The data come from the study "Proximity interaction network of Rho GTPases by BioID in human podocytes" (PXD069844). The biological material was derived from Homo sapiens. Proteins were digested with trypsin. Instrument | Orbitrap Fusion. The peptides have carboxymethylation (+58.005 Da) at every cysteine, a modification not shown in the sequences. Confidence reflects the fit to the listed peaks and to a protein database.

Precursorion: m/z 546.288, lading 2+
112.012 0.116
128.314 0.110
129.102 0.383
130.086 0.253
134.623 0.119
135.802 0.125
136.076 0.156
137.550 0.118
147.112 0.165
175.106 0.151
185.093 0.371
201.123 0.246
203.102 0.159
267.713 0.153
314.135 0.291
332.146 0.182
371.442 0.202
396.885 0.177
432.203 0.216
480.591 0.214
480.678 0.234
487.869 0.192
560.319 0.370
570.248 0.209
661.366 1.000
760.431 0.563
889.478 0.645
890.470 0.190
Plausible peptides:
- TTEVTGTGLGR, 90%
Modified residues: none
Theoretical neutral mass: 1090.5619 Da
Intensity explained: 54%
Bonds covered: 4 of 10
Protein: Protein ELYS (AHCTF1, Q8WYP5)
Position in protein: 2238-2248
Species: Homo sapiens
Observed mass: 1090.561 Da
Order taken from the database: G6-R11
Fragment matches:
112.012 0.116 "?"
128.314 0.110 "?"
129.102 0.383 "?"
130.086 0.253 "?"
134.623 0.119 "?"
135.802 0.125 "?"
136.076 0.156 "?"
137.550 0.118 "?"
147.112 0.165 "?"
175.106 0.151 "a2+"
185.093 0.371 "b2-H2O+"
201.123 0.246 "int. VT"
203.102 0.159 "b2+"
267.713 0.153 "?"
314.135 0.291 "b3-H2O+"
332.146 0.182 "b3+"
371.442 0.202 "?"
396.885 0.177 "?"
432.203 0.216 "?"
480.591 0.214 "?"
480.678 0.234 "?"
487.869 0.192 "?"
560.319 0.370 "y6+"
570.248 0.209 "?"
661.366 1.000 "y7+"
760.431 0.563 "y8+"
889.478 0.645 "y9+"
890.470 0.190 "?"